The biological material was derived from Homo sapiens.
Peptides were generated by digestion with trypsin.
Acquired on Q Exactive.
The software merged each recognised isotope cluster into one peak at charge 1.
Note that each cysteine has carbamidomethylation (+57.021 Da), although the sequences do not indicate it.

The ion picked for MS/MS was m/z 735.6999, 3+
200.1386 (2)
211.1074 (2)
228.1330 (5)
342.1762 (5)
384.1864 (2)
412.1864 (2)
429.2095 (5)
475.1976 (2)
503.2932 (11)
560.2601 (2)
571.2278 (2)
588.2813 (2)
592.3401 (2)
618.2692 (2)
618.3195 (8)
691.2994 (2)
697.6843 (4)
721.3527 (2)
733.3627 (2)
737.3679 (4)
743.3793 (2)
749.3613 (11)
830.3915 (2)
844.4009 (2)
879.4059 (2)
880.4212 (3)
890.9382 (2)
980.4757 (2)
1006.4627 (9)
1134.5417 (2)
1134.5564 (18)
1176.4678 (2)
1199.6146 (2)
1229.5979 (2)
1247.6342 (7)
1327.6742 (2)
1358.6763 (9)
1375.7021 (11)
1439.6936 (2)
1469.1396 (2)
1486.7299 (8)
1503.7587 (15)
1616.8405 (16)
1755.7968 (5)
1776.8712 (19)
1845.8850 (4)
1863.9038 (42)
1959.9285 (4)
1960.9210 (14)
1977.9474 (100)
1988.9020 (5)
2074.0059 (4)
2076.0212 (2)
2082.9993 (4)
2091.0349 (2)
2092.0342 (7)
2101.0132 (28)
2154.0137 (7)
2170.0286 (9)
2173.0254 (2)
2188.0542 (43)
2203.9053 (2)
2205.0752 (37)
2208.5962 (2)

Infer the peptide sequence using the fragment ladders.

Converting the precursor at m/z 735.6999 (3+) to neutral mass gives 2204.078 Da.

Here is the y series, read from the C-terminus and starting from water plus a proton (19.018):
y? 503.2932: +484.2754 = an unread stretch
y? 618.3195: +115.0263 = D
y? 749.3613: +131.0418 = M
y? 1006.4627: +257.1014 = a gap consistent with A + W, or C(+57.02) + P, or E + Q
y? 1134.5564: +128.0937 = K
y? 1247.6342: +113.0778 = L/I
y? 1375.7021: +128.0679 = Q
y? 1503.7587: +128.0566 = Q
y? 1616.8405: +113.0818 = L/I
y? 1776.8712: +160.0307 = C(+57.02)
y? 1863.9038: +87.0326 = S
y? 1977.9474: +114.0436 = N
y? 2091.0349: +113.0875 = L/I
Whole peptide (MH+) minus the last y ion: 114.05 = N

b series, N-terminal end first, starting from the mass of a proton (1.007):
b2 228.1330: +227.1257 = a gap consistent with A + R, or L/I + N, or Q + V
b3 342.1762: +114.0432 = N
b4 429.2095: +87.0333 = S
b? 1199.6146: +770.4051 = an unread stretch
b? 1327.6742: +128.0596 = Q

Between the cleavages of b 1327.6742 and y 749.3613, by the precursor mass: 129.06 = E

The steps fix NLNSCLQQLKQEMD(484.2754 Da), where a mass stands for residues that they leave open. L is written for L/I.

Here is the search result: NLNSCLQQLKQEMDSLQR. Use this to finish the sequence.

484.2754 = SLQR (calculated 484.276)
The peptide's calculated mass is 2204.068 Da.

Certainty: 99%
Identified fragments:
503.29,y4
618.32,y5
749.36,y6
1006.46,y8
1134.56,y9
1247.63,y10
1375.70,y11
1503.76,y12
1616.84,y13
1776.87,y14
1863.90,y15
1977.95,y16
2091.03,y17
697.68,y17³⁺
228.13,b2
342.18,b3
429.21,b4
1199.61,b10
1327.67,b11
1358.68,y11-NH3
1486.73,y12-NH3
743.38,y12-H2O²⁺
880.42,y14-NH3²⁺
1845.89,y15-H2O
1959.93,y16-H2O
1960.92,y16-NH3
980.48,y16-H2O²⁺
2074.01,y17-NH3
211.11,b2-NH3
412.19,b4-NH3
571.23,b5-H2O
1439.69,b12-NH3
200.14,a2
2205.08,parent
475.20,int. LNSC